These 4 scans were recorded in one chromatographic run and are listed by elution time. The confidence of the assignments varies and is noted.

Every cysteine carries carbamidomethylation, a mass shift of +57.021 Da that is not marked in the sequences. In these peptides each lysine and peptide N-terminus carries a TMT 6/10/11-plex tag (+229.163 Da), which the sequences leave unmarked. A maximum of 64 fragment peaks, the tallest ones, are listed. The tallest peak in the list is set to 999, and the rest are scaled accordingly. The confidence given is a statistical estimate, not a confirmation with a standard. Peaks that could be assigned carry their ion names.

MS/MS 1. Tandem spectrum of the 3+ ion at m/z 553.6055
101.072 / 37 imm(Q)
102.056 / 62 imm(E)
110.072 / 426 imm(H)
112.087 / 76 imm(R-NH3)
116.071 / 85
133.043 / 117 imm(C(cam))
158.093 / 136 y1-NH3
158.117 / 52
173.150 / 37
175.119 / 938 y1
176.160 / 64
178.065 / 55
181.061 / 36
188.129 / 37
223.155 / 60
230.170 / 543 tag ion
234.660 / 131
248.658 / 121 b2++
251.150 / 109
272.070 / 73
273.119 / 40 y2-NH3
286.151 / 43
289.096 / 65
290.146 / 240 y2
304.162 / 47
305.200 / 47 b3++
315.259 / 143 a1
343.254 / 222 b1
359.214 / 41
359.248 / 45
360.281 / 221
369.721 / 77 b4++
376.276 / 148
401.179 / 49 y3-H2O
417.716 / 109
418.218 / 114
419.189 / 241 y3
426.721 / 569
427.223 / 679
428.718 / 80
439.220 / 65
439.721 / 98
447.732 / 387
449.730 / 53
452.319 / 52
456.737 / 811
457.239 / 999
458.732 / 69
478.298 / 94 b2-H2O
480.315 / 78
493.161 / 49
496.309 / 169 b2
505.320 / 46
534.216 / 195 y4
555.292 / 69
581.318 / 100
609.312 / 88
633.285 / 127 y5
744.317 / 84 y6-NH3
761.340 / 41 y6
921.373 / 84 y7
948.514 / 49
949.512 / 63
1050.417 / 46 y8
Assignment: IH(+15.99)LECQVDEDR, 75%; or none of these, 25%

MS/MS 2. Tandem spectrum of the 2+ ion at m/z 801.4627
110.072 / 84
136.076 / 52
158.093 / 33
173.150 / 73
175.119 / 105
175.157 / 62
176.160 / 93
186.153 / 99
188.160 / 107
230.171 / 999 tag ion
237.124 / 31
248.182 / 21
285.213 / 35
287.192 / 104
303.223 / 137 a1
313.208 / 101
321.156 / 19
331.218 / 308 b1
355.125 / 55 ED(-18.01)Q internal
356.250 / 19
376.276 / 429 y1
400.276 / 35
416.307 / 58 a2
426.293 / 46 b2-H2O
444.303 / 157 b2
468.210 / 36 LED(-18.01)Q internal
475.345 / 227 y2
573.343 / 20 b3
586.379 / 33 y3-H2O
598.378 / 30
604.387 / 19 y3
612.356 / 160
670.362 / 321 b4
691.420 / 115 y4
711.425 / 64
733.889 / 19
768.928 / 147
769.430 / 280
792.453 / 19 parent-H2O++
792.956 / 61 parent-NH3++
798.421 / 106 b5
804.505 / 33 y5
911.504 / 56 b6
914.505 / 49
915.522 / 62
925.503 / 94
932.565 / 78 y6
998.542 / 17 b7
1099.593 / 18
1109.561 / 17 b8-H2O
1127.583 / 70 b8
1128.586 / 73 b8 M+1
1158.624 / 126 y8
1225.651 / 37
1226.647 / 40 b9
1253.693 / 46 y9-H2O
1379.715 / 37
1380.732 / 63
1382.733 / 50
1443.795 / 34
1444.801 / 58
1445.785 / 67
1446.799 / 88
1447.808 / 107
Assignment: TLED(-18.01)QLSEVK, 90%

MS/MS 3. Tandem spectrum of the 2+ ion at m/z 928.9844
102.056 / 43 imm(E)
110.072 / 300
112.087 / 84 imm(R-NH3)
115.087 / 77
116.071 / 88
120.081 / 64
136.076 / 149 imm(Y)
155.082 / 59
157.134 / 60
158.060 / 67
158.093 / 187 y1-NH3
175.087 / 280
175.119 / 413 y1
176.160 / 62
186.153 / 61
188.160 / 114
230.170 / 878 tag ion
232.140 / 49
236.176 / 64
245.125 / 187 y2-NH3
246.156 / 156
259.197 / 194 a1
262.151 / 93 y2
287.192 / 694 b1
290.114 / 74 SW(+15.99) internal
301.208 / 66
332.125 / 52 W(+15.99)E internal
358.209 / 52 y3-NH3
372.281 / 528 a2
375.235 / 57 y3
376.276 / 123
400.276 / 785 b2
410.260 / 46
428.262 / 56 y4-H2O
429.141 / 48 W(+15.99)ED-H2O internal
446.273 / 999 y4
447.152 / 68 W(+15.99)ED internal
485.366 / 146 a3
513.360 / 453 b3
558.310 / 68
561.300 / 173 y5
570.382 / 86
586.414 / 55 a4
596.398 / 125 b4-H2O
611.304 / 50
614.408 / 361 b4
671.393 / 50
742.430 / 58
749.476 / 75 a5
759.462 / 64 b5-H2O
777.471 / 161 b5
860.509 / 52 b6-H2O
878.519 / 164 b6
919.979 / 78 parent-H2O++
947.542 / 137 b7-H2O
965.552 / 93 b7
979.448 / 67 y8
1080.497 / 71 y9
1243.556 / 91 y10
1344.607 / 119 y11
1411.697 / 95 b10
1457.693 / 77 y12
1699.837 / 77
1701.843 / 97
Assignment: GLLTYTSW(+15.99)EDALSR, 75%; or none of these, 25%

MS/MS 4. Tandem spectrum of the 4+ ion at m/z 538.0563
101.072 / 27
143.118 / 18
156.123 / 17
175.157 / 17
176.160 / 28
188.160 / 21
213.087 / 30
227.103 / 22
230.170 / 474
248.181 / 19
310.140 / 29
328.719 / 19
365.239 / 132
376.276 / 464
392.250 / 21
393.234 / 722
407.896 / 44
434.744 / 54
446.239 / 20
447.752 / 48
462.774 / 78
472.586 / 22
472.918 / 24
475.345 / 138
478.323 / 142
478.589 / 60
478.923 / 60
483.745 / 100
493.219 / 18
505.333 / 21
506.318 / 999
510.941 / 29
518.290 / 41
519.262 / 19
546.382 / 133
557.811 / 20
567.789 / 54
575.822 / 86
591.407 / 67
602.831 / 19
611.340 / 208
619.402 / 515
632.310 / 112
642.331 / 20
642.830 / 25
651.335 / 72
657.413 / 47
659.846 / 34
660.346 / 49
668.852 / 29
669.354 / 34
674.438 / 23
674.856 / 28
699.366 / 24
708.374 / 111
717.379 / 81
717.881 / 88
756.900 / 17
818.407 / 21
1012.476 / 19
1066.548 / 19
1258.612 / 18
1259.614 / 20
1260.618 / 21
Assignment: no reliable match

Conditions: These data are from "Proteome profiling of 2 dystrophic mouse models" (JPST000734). This one is from Mus musculus. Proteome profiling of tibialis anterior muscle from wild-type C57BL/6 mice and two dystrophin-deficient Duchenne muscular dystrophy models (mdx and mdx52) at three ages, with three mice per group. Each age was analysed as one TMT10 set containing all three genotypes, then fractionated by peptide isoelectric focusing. The sample: strain: C57BL/6 background; material: tibialis anterior muscle; health: mixed: healthy and Duchenne muscular dystrophy models; time: 16 weeks of age; multiplexed genotypes: wild type, mdx, mdx52 (3 mice each); fraction: IEF fraction 39. Proteins were proteolysed with trypsin. Measured on Q Exactive (HCD).